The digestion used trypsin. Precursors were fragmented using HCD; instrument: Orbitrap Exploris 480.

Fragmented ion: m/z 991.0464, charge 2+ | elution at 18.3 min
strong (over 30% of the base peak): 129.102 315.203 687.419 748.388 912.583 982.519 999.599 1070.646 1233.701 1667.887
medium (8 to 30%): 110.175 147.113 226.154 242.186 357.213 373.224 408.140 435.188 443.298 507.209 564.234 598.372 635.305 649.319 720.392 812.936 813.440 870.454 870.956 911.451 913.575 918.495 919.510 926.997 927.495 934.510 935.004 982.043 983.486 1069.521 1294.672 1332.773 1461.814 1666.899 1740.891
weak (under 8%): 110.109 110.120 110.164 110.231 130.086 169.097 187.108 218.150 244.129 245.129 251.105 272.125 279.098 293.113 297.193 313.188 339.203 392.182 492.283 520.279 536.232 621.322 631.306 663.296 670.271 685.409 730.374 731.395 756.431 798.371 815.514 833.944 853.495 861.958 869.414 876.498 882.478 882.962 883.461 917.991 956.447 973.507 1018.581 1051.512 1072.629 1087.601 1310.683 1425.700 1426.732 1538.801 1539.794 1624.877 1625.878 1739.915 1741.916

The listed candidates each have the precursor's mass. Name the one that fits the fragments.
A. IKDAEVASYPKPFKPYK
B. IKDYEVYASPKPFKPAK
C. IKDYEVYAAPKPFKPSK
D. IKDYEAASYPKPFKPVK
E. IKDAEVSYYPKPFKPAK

IKDYEVYASPKPFKPAK, listed as B. Compare the matched b and y ions: 9 for A, 29 for B, 19 for C, 14 for D and 21 for E.

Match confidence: near certain
Peaks accounted for: y3 (315.20), y11 (1233.70), y1-H2O (129.10), y6 (687.42), y10 (1070.65), y9 (999.60), b6 (748.39), y12 (1332.77), y15^2+ isotope (870.96), b9 (1069.52), b14 (1666.90), y15^2+ (870.45), b7 (911.45), b5 (649.32), y16^2+ isotope (935.00), internal-DYE (408.14), precursor-H2O^2+ (982.04), b3 (357.21), internal-DYEV (507.21), internal-KPF (373.22), y13 (1461.81), y14^2+ isotope (813.44), y16^2+ (934.51), y1 (147.11), b16^2+ isotope (918.50), y4 (443.30), b2 (242.19), y14^2+ (812.94), internal-PKPFK (598.37), b11 (1294.67), internal-PK (226.15), a6 (720.39), b16^2+ (917.99), b4 (520.28), a7 (883.46), y14 isotope (1625.88), y15 (1739.92), y3-H2O (297.19), y2 (218.15), b14^2+ (833.94), internal-KDYE (536.23), a4 (492.28), b13 isotope (1539.79), internal-PF (245.13), y14 (1624.88), a5 (621.32), internal-DY (279.10), b5-H2O (631.31), b3-H2O (339.20), internal-PA (169.10), b6-H2O (730.37), b13 (1538.80), y7 (815.51), b9-H2O (1051.51), internal-SPK (313.19), internal-YEV (392.18), b15^2+ (882.48), internal-YE (293.11), internal-KD (244.13), y1-NH3 (130.09), internal-DY-CO (251.11)